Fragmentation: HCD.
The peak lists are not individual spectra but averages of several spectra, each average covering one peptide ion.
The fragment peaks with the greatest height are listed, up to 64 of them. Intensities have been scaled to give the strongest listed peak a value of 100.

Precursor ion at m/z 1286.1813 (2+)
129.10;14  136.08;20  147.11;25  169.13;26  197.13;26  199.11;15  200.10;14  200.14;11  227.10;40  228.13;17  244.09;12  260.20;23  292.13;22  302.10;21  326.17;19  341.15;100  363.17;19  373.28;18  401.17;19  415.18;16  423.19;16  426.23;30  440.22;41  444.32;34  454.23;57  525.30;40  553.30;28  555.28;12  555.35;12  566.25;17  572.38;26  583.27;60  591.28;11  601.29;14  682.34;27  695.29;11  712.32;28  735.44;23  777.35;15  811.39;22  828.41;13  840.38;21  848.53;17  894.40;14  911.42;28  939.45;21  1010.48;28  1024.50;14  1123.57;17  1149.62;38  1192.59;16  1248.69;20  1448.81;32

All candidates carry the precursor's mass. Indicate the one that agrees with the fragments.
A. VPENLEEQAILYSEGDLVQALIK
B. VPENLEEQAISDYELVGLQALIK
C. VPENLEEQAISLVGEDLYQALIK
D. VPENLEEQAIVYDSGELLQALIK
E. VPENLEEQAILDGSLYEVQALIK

Selected: C, VPENLEEQAISLVGEDLYQALIK. Series b and y, matched ions: 15 for A, 15 for B, 19 for C, 15 for D and 15 for E.

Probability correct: 99%
Fragment ions: y1-H2O (129.10); immonium Y (136.08); y1 (147.11); a2 (169.13); b2 (197.13); internal PE-CO (199.11); internal QA (200.10); internal NL-CO (200.14); internal PE (227.10); internal NL (228.13); internal EN (244.09); y2 (260.20); internal YQ (292.13); internal GED (302.10); b3 (326.17); internal PEN (341.15); internal YQA (363.17); y3 (373.28); internal VGED (401.17); internal GEDL (415.18); b4-NH3 (423.19); b4 (440.22); y4 (444.32); internal PENL (454.23); a5 (525.30); b5 (553.30); y5-NH3 (555.35); y5 (572.38); internal PENLE (583.27); b6 (682.34); internal PENLEE (712.32); y6 (735.44); b7 (811.39); y7 (848.53); b8 (939.45); b9 (1010.48); b10 (1123.57); y10 (1149.62); b11-H2O (1192.59); y11 (1248.69); y13 (1448.81)